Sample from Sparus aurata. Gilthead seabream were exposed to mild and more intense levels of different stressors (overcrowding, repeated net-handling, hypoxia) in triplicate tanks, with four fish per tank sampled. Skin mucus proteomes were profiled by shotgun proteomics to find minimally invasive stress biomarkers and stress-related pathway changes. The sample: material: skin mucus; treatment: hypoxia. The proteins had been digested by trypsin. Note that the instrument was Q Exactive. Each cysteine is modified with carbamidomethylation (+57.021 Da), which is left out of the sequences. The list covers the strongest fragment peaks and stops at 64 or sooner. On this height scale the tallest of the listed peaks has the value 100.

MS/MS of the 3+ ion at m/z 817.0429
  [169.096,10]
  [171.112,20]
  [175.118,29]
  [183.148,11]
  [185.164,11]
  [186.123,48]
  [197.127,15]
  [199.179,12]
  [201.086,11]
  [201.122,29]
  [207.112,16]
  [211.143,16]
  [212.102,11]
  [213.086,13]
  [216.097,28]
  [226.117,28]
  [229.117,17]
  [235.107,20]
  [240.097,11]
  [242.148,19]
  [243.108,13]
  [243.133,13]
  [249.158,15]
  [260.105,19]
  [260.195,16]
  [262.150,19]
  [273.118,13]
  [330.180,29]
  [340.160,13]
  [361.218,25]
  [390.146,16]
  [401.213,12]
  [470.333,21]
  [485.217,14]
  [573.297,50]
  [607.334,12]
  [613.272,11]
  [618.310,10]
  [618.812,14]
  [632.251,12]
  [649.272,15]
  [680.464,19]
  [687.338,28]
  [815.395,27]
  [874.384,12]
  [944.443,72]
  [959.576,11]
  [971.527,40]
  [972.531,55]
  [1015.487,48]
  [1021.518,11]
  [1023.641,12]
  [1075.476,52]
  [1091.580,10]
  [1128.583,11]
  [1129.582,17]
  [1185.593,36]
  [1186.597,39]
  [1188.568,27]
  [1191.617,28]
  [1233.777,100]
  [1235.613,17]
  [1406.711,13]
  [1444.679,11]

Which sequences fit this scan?
QMFAGNPQMQQLMEQNPDVSR (0.99)

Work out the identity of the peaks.
y1+ at 175.118 | AGN internal at 243.108 | b2+ at 260.105 | y2+ at 262.150 | NPQ internal at 340.160 | y3+ at 361.218 | b3-NH3+ at 390.146 | PQMQ internal at 485.217 | y5+ at 573.297 | PQMQQ internal at 613.272 | b6-NH3+ at 632.251 | b6+ at 649.272 | y6+ at 687.338 | y7+ at 815.395 | b8+ at 874.384 | y8+ at 944.443 | y9+ at 1075.476 | y10+ at 1188.568 | y12+ at 1444.679